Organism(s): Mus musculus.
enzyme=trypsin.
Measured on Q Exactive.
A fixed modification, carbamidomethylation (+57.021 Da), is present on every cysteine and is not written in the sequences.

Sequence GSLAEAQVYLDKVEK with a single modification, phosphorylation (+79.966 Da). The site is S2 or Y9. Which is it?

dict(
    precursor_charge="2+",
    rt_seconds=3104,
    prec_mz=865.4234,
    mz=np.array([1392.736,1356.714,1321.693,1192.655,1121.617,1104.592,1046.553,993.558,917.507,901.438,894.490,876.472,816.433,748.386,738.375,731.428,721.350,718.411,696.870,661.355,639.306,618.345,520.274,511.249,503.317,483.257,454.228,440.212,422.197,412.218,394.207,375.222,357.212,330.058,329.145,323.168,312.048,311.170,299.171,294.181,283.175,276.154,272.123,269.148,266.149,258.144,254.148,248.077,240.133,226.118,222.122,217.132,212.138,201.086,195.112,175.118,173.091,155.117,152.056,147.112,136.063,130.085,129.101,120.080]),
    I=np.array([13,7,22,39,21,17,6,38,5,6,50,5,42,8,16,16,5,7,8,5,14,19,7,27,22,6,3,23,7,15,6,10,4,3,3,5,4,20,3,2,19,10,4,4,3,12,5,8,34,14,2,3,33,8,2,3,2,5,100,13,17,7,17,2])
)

GS[Phospho]LAEAQVYLDKVEK, modified at S2. S2 fits y7 at 894.490, y8 at 993.558 and y10 at 1192.655; the alternative, Y9, fails to.

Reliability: very strong
Ions assigned: 129.101: y1-H2O | 130.085: y1-NH3 | 147.112: y1 | 173.091: internal AE-CO | 201.086: internal AE | 240.133: b3-H3PO4 | 258.144: y2-H2O | 272.123: internal AEA | 276.154: y2 | 299.171: internal AQV | 311.170: b4-H3PO4 | 329.145: internal EAQ | 357.212: y3-H2O | 375.222: y3 | 440.212: b5-H3PO4 | 503.317: y4 | 511.249: b6-H3PO4 | 520.274: internal YLDK | 618.345: y5 | 639.306: b7-H3PO4 | 661.355: y11 2+ | 696.870: y12 2+ | 731.428: y6 | 738.375: b8-H3PO4 | 816.433: prec-H3PO4 2+ | 876.472: y7-H2O | 894.490: y7 | 901.438: b9-H3PO4 | 993.558: y8 | 1104.592: y9-NH3 | 1121.617: y9 | 1192.655: y10 | 1321.693: y11 | 1356.714: b13-H3PO4 | 1392.736: y12